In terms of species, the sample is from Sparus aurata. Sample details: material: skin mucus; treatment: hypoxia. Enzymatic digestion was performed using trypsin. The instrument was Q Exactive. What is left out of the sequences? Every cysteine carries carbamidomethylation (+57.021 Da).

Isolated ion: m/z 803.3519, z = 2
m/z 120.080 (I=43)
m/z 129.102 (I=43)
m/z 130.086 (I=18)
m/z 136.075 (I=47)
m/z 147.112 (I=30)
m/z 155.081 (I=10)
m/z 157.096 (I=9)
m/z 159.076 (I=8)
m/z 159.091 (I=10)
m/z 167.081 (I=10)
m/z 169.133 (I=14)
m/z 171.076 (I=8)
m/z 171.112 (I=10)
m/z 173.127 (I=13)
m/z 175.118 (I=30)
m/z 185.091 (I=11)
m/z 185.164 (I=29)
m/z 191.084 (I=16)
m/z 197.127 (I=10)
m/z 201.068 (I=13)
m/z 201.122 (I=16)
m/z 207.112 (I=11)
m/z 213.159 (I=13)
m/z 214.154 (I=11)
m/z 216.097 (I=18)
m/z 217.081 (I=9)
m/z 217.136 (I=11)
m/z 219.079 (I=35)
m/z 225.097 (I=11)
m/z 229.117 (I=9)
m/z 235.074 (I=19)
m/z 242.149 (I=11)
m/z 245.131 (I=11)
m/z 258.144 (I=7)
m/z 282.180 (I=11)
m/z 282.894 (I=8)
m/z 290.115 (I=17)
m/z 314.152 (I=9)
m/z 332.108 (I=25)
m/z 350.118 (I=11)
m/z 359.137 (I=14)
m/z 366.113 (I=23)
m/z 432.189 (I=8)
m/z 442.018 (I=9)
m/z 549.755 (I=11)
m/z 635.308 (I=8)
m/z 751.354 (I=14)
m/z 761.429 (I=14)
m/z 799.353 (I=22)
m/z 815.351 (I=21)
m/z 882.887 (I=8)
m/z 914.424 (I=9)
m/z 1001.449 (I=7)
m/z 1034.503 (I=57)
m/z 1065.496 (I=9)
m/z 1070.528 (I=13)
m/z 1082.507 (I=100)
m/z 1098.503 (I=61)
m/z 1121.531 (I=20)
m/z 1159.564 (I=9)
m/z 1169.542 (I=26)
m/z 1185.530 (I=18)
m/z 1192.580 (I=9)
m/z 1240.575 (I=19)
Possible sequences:
#1 MSMASPSVGSM[Oxidation]FMAR	50%
#2 MSMASPSVGSMFM[Oxidation]AR	50%
Protein: Keratin 5 (LOC115584555, A0A671UA90)
Protein's organism: Sparus aurata
Labelled peaks (best match): 120.08: Imm-F, 175.12: y1, 191.08: a2, 201.07: b2-H2O, 219.08: b2, 290.12: internal-SMA, 332.11: b3-H2O, 350.12: b3, 549.76: y10^2+, 751.35: y7-CH4SO, 815.35: y7, 914.42: y8, 1001.45: y9, 1034.50: y10-CH4SO, 1098.50: y10, 1121.53: y11-CH4SO, 1185.53: y11, 1192.58: y12-CH4SO